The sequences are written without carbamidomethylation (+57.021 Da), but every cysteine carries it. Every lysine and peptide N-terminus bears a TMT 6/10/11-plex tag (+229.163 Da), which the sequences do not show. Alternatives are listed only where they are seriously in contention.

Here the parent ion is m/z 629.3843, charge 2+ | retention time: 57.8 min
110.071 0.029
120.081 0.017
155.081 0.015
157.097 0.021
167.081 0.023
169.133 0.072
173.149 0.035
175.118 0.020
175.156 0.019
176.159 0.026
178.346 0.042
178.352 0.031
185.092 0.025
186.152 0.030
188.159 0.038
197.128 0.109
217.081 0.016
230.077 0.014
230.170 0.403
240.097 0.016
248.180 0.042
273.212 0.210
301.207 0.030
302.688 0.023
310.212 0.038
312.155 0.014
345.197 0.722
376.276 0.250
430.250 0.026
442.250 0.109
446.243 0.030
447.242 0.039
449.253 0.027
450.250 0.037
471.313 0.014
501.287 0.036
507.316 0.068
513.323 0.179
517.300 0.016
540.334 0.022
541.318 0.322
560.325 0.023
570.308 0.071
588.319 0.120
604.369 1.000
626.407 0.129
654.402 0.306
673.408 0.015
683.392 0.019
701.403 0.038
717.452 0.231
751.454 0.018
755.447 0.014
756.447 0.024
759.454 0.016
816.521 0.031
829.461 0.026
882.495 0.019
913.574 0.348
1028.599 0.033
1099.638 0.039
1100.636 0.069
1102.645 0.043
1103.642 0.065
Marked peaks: y1 (376.276), y2 (507.316), y3 (604.369), y4 (717.452), y5 (816.521), y6 (913.574), b1 (345.197), b2 (442.250), b3 (541.318), b4 (654.402), b5 (751.454), b6 (882.495), a3 (513.323), a4 (626.407), int(PV-CO) (169.133), int(PV) (197.128), int(PVL) (310.212), whole tag (230.170)
Candidates, best first: {"DPVLPMK": 0.99}
Mods: only the fixed ones | Formula: C52[13C]8H102N10[15N]2O14S | Calculated monoisotopic mass: 1256.7568 Da | Mass error: -2.2 ppm | Bond coverage: 6 of 6 | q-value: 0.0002 | Neutral mass: 1256.754 Da | Residues whose order the peaks leave open: none

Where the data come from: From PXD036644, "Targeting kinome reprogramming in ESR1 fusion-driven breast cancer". Organisms in this study: Homo sapiens and Mus musculus. Conditions of this sample: material: patient-derived xenograft tumor; clinical group: ER-positive breast cancer; fraction: 05. Digestion enzyme: trypsin. Measured on LTQ Orbitrap (HCD).